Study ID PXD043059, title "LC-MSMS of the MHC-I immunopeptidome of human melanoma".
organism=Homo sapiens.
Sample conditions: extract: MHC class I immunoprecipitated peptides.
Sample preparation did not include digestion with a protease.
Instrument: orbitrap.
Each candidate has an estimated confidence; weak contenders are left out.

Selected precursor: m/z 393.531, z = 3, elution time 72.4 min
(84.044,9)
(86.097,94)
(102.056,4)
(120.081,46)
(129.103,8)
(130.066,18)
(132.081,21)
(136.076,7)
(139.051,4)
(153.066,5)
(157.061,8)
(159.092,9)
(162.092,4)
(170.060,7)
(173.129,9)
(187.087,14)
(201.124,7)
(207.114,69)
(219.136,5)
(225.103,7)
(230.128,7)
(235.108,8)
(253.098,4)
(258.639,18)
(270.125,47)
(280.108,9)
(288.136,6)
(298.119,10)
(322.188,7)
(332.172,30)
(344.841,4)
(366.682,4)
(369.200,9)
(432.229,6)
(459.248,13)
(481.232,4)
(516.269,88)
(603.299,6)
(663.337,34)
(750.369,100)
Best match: EWLSFGHRF (prob. 70%); EWISFGHRF (prob. 30%)
Measured neutral mass: 1177.571 Da
Assigned peaks (first sequence):
- 84.04: E-H2O immonium
- 86.10: L/I immonium
- 102.06: a(1)
- 120.08: F immonium
- 159.09: W immonium
- 173.13: internal LS-CO
- 201.12: internal LS
- 207.11: internal SF-CO
- 230.13: y(3)(2+)
- 235.11: internal SF
- 258.64: y(4)(2+)
- 288.14: a(2)
- 298.12: b(2)-H2O
- 322.19: y(2)
- 332.17: y(5)(2+)
- 366.68: y(6)-H2O(2+)
- 432.23: y(7)(2+)
- 459.25: y(3)
- 516.27: y(4)
- 663.34: y(5)
- 750.37: y(6)